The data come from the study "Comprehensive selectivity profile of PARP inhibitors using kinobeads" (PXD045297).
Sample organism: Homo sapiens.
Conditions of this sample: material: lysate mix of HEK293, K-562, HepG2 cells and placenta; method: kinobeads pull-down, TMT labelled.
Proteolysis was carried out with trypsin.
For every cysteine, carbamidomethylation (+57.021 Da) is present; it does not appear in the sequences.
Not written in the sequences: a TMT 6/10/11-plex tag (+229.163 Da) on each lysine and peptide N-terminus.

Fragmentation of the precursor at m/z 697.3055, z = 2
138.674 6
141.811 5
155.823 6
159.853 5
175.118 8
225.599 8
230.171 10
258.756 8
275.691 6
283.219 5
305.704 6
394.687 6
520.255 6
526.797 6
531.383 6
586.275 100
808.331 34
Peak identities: y5 (586.275), b5 (808.331), intact tag (230.171), y1 (175.118)
Proposed peptide: SSCEDPGCPR - low
Measured neutral mass: 1392.596 Da